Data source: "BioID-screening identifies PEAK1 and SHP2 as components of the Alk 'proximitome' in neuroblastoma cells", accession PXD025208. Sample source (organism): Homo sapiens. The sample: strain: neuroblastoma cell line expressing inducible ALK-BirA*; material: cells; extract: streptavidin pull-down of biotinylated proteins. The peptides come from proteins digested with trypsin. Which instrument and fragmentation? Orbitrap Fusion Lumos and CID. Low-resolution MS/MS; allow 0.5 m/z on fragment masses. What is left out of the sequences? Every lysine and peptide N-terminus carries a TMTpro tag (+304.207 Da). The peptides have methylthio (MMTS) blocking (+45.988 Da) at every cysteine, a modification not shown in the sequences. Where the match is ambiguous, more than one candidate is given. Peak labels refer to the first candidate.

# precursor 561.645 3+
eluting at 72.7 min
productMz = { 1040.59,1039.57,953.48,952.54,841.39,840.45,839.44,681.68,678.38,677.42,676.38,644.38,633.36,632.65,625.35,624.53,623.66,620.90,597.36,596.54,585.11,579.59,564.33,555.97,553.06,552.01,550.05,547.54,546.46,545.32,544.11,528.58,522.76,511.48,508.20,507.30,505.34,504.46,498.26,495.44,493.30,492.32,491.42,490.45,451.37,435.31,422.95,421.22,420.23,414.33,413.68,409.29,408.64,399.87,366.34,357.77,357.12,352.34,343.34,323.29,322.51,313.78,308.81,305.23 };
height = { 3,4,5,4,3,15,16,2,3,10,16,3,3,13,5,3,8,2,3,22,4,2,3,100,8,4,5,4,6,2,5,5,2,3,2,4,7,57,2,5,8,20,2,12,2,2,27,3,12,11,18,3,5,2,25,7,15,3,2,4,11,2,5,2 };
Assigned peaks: 435.31 y3; 492.32 y4; 676.38 y6; 839.44 y7; 952.54 y8; 1039.57 y9; 632.65 y11^2+; 507.30 b2; 644.38 b3; 322.51 b3^2+; 366.34 b4^2+; 422.95 b5^2+; 504.46 b6^2+; 596.54 b8^2+; 420.23 b1 or y7^2+; 555.97 precursor-H2O^3+; 493.30 y4 13C; 1040.59 y9 13C
Sequence: N[Deamidated]SHSLYLAGIFR - 0.98
Mods: deamidation on N1; Formula: C71[13C]7H120N18[15N]2O21; Monoisotopic mass: 1681.9112 Da; Intensity explained: 60%; From protein: Coatomer subunit gamma-2 (COPG2, Q9UBF2); Protein positions: 821-832; Neutral mass: 1681.913 Da; Order not shown by the fragments: L7-A8, I10-R12